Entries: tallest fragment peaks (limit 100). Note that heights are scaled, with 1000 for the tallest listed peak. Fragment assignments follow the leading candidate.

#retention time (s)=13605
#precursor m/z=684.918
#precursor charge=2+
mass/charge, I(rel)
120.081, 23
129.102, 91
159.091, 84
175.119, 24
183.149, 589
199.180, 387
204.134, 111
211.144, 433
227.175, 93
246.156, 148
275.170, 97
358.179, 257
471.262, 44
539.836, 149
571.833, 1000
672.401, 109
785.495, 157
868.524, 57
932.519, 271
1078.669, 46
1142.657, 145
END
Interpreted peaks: 129.102 [y1-H2O]; 183.149 [internal IP-CO]; 199.180 [a2]; 204.134 [y2]; 211.144 [internal IP]; 227.175 [b2]; 275.170 [y3]; 358.179 [internal PLM(ox)]; 471.262 [internal IPLM(ox)]; 539.836 [y11-CH4SO 2+]; 571.833 [y11 2+]; 672.401 [y7]; 868.524 [y9-CH4SO]; 932.519 [y9]; 1142.657 [y11]
Likeliest peptide: LIPLM(ox)IVNALAGK
Probability: 0.99
Modifications: oxidation on M5 | Molecular formula: C63H113N15O16S | Calculated mass: 1367.8210 Da | Matched intensity: 89% | Bonds covered: 5 of 12 | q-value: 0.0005 | Protein: dTDP-glucose 4,6-dehydratase (rffG, Q88LZ1) | Location: 198-210 | Species: Pseudomonas putida | Measured neutral mass: 1367.821 Da | Residues whose order the peaks leave open: P3-L4, M5-I6, V7-L10, G12-K13

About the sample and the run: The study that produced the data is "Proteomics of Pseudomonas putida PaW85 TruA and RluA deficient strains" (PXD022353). The sample comes from Pseudomonas putida KT2440. Conditions of this sample: strain: PaW85 (KT2440 isogenic); material: whole cells; genotype: truA deletion; medium: M9 glucose + casamino acids; time: mid-log phase. The protein sample was treated with trypsin for digestion. Measured on LTQ Orbitrap XL.